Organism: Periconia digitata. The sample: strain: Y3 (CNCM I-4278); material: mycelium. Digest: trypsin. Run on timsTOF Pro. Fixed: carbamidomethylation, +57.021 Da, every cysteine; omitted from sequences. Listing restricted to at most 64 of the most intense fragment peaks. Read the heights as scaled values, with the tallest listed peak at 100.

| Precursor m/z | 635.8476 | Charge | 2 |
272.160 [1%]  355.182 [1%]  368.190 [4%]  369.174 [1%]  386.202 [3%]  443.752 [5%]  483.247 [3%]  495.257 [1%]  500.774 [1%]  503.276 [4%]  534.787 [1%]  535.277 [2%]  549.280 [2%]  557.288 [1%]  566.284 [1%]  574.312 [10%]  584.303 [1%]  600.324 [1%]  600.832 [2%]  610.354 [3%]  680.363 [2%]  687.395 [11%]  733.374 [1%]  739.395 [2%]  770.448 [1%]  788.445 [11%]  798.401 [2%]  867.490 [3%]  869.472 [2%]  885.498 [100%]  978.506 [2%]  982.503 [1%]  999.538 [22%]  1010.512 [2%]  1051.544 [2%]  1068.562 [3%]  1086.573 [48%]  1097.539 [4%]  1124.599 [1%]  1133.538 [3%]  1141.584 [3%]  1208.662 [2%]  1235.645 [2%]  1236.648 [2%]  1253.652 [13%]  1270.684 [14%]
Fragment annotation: [(503.28, "y4+"), (574.31, "y5+"), (687.40, "y6+"), (788.45, "y7+"), (885.50, "y8+"), (999.54, "y9+"), (1086.57, "y10+"), (600.32, "y11++"), (272.16, "b3+"), (386.20, "b4+"), (483.25, "b5+"), (584.30, "b6+"), (1124.60, "b11+"), (557.29, "y5-NH3+"), (770.45, "y7-H2O+"), (867.49, "y8-H2O+"), (982.50, "y9-NH3+"), (1068.56, "y10-H2O+"), (534.79, "y10-H2O++"), (535.28, "y10-NH3++"), (368.19, "b4-H2O+"), (369.17, "b4-NH3+"), (566.28, "b6-H2O+"), (680.36, "b7-NH3+"), (978.51, "b10-NH3+"), (1270.68, "p+"), (610.35, "internal PTLANL")]
Peptide: AISNPTLANLEK, 0.99
PTMs: none | Precursor error: -9.6 ppm | Share of listed intensity explained: 83% | Backbone bonds with an ion: 9 of 11 | Observed mass: 1269.681 Da | Termini: one end was not made by the enzyme | Order taken from the database: N9-E11